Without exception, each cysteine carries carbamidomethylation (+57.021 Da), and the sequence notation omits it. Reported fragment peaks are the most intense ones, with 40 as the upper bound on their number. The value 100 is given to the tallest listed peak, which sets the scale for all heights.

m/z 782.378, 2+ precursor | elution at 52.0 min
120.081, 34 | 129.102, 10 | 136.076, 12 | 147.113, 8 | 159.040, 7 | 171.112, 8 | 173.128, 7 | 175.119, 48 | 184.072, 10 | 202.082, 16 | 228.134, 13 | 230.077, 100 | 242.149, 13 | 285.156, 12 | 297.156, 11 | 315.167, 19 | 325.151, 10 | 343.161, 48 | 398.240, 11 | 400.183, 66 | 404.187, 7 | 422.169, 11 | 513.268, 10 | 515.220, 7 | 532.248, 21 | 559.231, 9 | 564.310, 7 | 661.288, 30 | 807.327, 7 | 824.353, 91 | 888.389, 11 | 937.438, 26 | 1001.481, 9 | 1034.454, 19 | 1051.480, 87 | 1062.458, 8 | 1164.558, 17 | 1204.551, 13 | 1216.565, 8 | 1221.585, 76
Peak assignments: 175.12: y1 +R | 404.19: y3 +ND | 532.25: y4 +Q | 661.29: y5 +E | 824.35: y6 +Y | 937.44: y7 +I | 1051.48: y8 +N | 1164.56: y9 +L | 1221.59: y10 +G | 159.04: b1 +(carb)-D | 230.08: b2 +A | 343.16: b3 +L | 400.18: b4 +G | 513.27: b5 +L | 515.22: y4-NH3 | 807.33: y6-NH3 | 1034.45: y8-NH3 | 1204.55: y10-NH3 | 325.15: b3-H2O | 202.08: a2 | 315.17: a3 | 171.11: internal-LG | 228.13: internal-LN | 242.15: internal-ALG | 285.16: internal-GLN | 398.24: internal-LGLN | 136.08: imm. Y
Candidates, best first:
- (carb)-DALGLNIYEQNDR [almost certain]
Modifications: carbamylation on the N-terminus
Elemental formula: C65H102N20O25
Monoisotopic mass: 1562.7325 Da
Bond coverage: 11 of 12
Protein match: Moesin (MSN, P26038)
Residues: 221-233
Species: Homo sapiens
Measured neutral mass: 1562.741 Da

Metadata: Organism: Homo sapiens. Experimental condition: clinical group: histologically normal; time: adult; material: lung; extract: basic reversed-phase peptide fractionation; method: basic reversed-phase fractionation, LTQ Orbitrap Velos; fraction: 04. Fragmentation used: HCD.